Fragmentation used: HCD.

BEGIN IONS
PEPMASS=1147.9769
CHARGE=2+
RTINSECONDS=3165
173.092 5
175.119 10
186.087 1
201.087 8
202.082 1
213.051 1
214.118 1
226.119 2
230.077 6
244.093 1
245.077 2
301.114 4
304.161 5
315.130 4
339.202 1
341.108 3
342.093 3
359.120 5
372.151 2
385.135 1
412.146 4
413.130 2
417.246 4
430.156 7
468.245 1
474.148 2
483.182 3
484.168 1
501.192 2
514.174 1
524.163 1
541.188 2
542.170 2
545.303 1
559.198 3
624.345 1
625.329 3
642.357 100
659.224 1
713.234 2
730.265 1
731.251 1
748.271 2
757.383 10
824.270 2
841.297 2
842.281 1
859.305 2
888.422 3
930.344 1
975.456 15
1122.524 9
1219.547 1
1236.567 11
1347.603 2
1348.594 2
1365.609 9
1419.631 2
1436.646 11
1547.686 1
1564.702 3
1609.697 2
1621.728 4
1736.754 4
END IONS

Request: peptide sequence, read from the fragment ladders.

Neutral mass 2293.939 Da (precursor m/z 1147.9769, 2+).

y series, C-terminal residue first, counted from water plus a proton (19.018):
y1 175.119: +156.101 = R
y2 304.161: +129.042 = E
y3 417.246: +113.085 = L/I
y4 545.303: +128.057 = Q
y5 642.357: +97.054 = P
y6 757.383: +115.026 = D
y7 888.422: +131.039 = M
y8 975.456: +87.034 = S
y9 1122.524: +147.068 = F
y10 1236.567: +114.043 = N
y11 1365.609: +129.042 = E
y12 1436.646: +71.037 = A
y13 1564.702: +128.056 = Q
y14 1621.728: +57.026 = G
y15 1736.754: +115.026 = possibly D
Delta (MH+ - last y): 558.19 = a stretch of undetermined residues

The b series goes from the N-terminus, and its starting value is a proton (1.007):
b2 201.087: +200.080 = a gap that fits A + E (order open)
b3 315.130: +114.043 = N
b4 430.156: +115.026 = D
b5 559.198: +129.042 = E
b7 731.251: +172.053 = a gap that fits D + G (order open)
b8 859.305: +128.054 = Q
b9 930.344: +71.039 = A

That gives <200.080>NDE<115.026>GQAENFSMDPQLER; these steps do not settle the rest. Any L could be I.

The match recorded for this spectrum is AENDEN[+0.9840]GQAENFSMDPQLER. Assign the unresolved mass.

200.080 Da is AE, whose residues add up to 200.080.
115.026 Da is N[+0.9840], whose residues add up to 115.027.
Calculated mass 2293.939 Da; observed 2293.939 Da.

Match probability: 99%
Peak identities:
a2: 173.092
y1: 175.119
internal-GQ: 186.087
b2: 201.087
internal-ND-CO: 202.082
internal-PQ: 226.119
internal-ND: 230.077
internal-EN: 244.093
internal-DE: 245.077
internal-N[+0.9840]GQ: 301.114
y2: 304.161
b3: 315.130
internal-PQL: 339.202
internal-END-H2O: 341.108
internal-END: 359.120
internal-N[+0.9840]GQA: 372.151
b4-H2O: 412.146
b4-NH3: 413.130
y3: 417.246
b4: 430.156
internal-PQLE: 468.245
internal-NDEN[+0.9840]: 474.148
b5-H2O: 541.188
b5-NH3: 542.170
y4: 545.303
b5: 559.198
y5-H2O: 624.345
y5-NH3: 625.329
y5: 642.357
b7-H2O: 713.234
b7: 731.251
y6: 757.383
b8-H2O: 841.297
b8-NH3: 842.281
b8: 859.305
y7: 888.422
b9: 930.344
y8: 975.456
y9: 1122.524
y10-NH3: 1219.547
y10: 1236.567
y11-H2O: 1347.603
y11-NH3: 1348.594
y11: 1365.609
y12-NH3: 1419.631
y12: 1436.646
y13-NH3: 1547.686
y13: 1564.702
y14: 1621.728
y15: 1736.754